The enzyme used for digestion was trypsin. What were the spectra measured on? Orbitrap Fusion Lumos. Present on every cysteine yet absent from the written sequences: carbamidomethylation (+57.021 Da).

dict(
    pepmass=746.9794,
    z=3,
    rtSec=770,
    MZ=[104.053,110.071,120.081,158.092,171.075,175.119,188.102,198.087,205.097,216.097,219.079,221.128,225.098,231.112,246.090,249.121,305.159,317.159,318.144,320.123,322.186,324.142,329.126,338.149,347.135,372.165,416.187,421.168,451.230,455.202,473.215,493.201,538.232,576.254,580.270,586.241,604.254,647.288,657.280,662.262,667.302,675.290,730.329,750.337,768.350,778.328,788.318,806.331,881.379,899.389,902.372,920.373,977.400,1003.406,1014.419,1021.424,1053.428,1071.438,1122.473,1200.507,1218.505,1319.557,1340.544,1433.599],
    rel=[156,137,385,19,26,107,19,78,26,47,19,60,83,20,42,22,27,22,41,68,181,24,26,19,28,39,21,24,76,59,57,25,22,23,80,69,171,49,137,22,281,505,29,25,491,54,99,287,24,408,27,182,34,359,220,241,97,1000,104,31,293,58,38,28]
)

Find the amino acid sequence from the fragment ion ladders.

For the precursor at m/z 746.9794 in charge state 3+, the neutral mass is 2237.916 Da.

y series, reading in from the C-terminus, initial value water plus a proton (19.018):
y1 175.119: +156.101 = R
y2 322.186: +147.067 = F
y3 451.230: +129.044 = E
y4 580.270: +129.040 = E
y5 667.302: +87.032 = S
y6 768.350: +101.048 = T
y? 1319.557: +551.207 = a gap (residues unknown)
y? 1433.599: +114.042 = N
MH+ minus the last y ion: 805.32 = a gap (residues unknown)

b ions, from the N-terminus, starting at a proton (1.007):
b2 225.098: +224.091 = maybe H + S; order not shown
b3 372.165: +147.067 = F
b4 473.215: +101.050 = T
b5 604.254: +131.039 = M
b6 675.290: +71.036 = A
b7 806.331: +131.041 = M
b8 920.373: +114.042 = N

Putting the steps together: <224.091>FTMAMN<551.207>TSEEFR. This is not a full sequence.

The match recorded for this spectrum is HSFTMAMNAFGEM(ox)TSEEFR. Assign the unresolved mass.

224.091 Da is HS, whose residues add up to 224.091.
551.207 Da is AFGEM(ox), whose residues add up to 551.205.
The whole peptide comes to 2237.918 Da, against 2237.916 measured.

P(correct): 99%
Annotation: 175.119 y1, 322.186 y2, 451.230 y3, 580.270 y4, 667.302 y5, 768.350 y6, 1319.557 y11, 1433.599 y12, 225.098 b2, 372.165 b3, 473.215 b4, 604.254 b5, 675.290 b6, 338.149 b6(2+), 806.331 b7, 920.373 b8, 158.092 y1-NH3, 305.159 y2-NH3, 750.337 y6-H2O, 455.202 b4-H2O, 586.241 b5-H2O, 657.280 b6-H2O, 788.318 b7-H2O, 576.254 a5, 205.097 internal FG, 221.128 internal FT-CO, 231.112 internal FT-H2O, 246.090 internal MN, 249.121 internal FT, 104.053 M immonium, 110.071 H immonium, 120.081 F immonium